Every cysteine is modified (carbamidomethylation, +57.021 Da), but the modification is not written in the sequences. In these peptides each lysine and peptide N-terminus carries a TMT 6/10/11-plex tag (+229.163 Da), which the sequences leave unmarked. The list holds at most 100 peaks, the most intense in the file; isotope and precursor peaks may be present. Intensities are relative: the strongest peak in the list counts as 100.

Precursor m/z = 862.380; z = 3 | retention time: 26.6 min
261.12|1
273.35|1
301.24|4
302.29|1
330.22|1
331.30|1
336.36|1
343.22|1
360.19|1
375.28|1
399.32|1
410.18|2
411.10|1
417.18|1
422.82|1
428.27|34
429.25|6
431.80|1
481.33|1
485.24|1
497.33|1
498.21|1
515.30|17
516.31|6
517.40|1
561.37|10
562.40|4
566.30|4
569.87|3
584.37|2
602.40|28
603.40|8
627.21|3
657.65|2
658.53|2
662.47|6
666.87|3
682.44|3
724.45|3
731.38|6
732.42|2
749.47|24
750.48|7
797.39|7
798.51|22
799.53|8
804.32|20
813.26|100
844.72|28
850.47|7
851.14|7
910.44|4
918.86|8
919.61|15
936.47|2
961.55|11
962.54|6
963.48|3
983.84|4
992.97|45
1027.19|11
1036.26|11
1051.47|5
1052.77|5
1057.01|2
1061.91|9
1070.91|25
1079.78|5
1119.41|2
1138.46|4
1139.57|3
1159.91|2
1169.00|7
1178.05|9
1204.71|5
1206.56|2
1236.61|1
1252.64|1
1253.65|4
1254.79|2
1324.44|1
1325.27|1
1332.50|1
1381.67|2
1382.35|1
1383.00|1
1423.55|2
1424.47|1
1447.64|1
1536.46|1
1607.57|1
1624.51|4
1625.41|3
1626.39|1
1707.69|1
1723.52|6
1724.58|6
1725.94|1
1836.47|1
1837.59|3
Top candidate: APYTCGGDSDQY[Phospho]VLM[Oxidation]SSPVGR [99%]
Explained intensity: 57%
Bond coverage: 13 of 20
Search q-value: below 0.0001
Protein: Insulin receptor substrate 2 (IRS2, Q9Y4H2)
Organism: Homo sapiens
Precursor neutral mass: 2584.118 Da
Order not fixed by the main ion series: P2-Y3, C5-G7, V13-L14, P18-R21
Annotation: 301.24 b_1; 428.27 y_4; 429.25 y_4 13C; 515.30 y_5; 516.31 y_5 13C; 561.37 b_3; 562.40 b_3 13C; 602.40 y_6; 603.40 y_6 13C; 627.21 b_10 2+; 662.47 b_4; 666.87 y_11 2+; 682.44 b_11-H2O 2+; 724.45 y_12 2+; 731.38 y_7-H2O; 732.42 y_7-H2O 13C; 749.47 y_7; 750.48 y_7 13C; 813.26 b_12 2+; 918.86 b_14 2+; 936.47 b_7; 961.55 y_9; 1027.19 b_16-H2O 2+; 1036.26 b_16 2+; 1051.47 b_8; 1070.91 b_17-H2O 2+ or b_17-NH3 2+; 1138.46 b_9; 1139.57 b_9 13C; 1204.71 y_10; 1253.65 b_10; 1254.79 b_10 13C; 1381.67 b_11; 1447.64 y_12; 1624.51 b_12; 1625.41 b_12 13C

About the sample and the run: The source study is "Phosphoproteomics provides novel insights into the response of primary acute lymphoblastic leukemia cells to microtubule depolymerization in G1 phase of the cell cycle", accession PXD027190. Sample from Homo sapiens. Experimental condition: strain: ALL-5 primary acute lymphoblastic leukemia cells; material: cells (G1 phase, elutriated); health: acute lymphoblastic leukemia; medium: Iscove's Modified Dulbecco's Medium with supplements; extract: phosphopeptide enriched (TiO2 and Fe-NTA). The peptides come from proteins digested with trypsin. Note that the instrument was Orbitrap Fusion Lumos. Fragment masses are of low resolution, good to about 0.5 m/z.